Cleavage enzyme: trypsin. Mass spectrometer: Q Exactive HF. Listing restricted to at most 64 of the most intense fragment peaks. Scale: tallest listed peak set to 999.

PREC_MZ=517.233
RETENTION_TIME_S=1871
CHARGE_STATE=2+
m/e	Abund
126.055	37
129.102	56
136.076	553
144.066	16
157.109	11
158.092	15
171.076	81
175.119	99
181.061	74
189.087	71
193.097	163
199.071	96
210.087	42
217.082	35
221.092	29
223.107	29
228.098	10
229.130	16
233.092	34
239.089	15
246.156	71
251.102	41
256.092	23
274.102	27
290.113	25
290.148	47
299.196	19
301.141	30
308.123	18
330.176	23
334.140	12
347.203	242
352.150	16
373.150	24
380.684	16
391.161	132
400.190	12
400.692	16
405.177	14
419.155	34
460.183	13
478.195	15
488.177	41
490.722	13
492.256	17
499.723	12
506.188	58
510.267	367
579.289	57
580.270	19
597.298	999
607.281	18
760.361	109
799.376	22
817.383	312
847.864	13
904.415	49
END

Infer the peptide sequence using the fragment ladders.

A precursor at m/z 517.233 with charge 2+ means a neutral mass of 1032.451 Da.

y series, C-terminal residue first, counted from water plus a proton (19.018):
y1 175.119: +156.101 = R
y2 246.156: +71.037 = A
y3 347.203: +101.047 = T
y4 510.267: +163.064 = Y
y5 597.298: +87.031 = S
y6 760.361: +163.063 = Y
y7 817.383: +57.022 = G
y8 904.415: +87.032 = S
MH+ exceeds the last y ion by 129.04, corresponding to E

With a proton (1.007) as the starting point, the b ladder from the N-terminus reads:
b2 217.082: +216.075 = a mass that would fit D + T, or E + S
b3 274.102: +57.020 = G

ESGYSYTAR matches; calculated mass 1032.451 Da.

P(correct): 0.99
Peaks accounted for: 175.119 (y1 +R), 246.156 (y2 +A), 347.203 (y3 +T), 510.267 (y4 +Y), 597.298 (y5 +S), 760.361 (y6 +Y), 380.684 (y6++), 817.383 (y7 +G), 904.415 (y8 +S), 217.082 (b2 +ES), 274.102 (b3 +G), 157.109 (y1-H2O), 158.092 (y1-NH3), 229.130 (y2-NH3), 330.176 (y3-NH3), 492.256 (y4-H2O), 579.289 (y5-H2O), 580.270 (y5-NH3), 290.148 (y5-H2O++), 799.376 (y7-H2O), 400.190 (y7-H2O++), 199.071 (b2-H2O), 256.092 (b3-H2O), 419.155 (b4-H2O), 506.188 (b5-H2O), 189.087 (a2), 193.097 (GY-CO internal), 221.092 (GY internal), 223.107 (YS-CO internal), 233.092 (YS-H2O internal), 251.102 (YS internal), 290.113 (SGY-H2O internal), 308.123 (SGY internal), 334.140 (SYT-H2O internal), 352.150 (SYT internal), 136.076 (imm Y)